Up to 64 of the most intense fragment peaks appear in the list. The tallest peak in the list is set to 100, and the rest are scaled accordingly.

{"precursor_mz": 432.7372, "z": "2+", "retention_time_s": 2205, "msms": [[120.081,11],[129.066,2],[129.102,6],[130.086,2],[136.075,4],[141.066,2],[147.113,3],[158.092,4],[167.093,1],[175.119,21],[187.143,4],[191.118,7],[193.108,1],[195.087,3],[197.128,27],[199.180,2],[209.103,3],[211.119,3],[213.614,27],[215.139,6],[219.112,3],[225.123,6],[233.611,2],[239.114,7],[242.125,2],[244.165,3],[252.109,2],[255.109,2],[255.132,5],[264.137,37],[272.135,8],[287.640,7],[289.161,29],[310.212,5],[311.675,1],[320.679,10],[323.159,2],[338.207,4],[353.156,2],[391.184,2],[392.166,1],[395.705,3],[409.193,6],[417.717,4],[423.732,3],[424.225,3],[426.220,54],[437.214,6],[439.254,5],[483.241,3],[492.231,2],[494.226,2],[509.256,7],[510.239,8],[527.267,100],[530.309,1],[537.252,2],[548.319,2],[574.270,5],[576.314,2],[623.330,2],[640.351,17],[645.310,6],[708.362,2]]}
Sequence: (pyro)-QLITHNR
Probability correct: 99%
Modified residues: cyclisation to pyroglutamate on the N-terminus
Chemical formula: C37H61N13O11
Theoretical neutral mass: 863.4613 Da
Error: -1.7 ppm
Matched intensity: 74%
Bonds covered: 5 of 6
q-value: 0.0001
Protein's organism: Marchantia polymorpha
Fragment assignments:
- y1-NH3, 158.092
- y1, 175.119
- internal IT-CO, 187.143
- a2, 197.128
- internal TH-CO, 211.119
- internal IT, 215.139
- b2, 225.123
- internal TH, 239.114
- internal HN, 252.109
- y4-H2O++, 255.132
- y4++, 264.137
- y2-NH3, 272.135
- y2, 289.161
- a3, 310.212
- y5-H2O++, 311.675
- y5++, 320.679
- b3, 338.207
- internal THN, 353.156
- y3-NH3, 409.193
- prec-H2O++, 423.732
- prec-NH3++, 424.225
- y3, 426.220
- b4, 439.254
- y4-H2O, 509.256
- y4-NH3, 510.239
- y4, 527.267
- a5, 548.319
- b5, 576.314
- y5-NH3, 623.330
- y5, 640.351

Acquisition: Species: Marchantia polymorpha. The peptides result from digestion with trypsin. Setup: Orbitrap Exploris 480, HCD.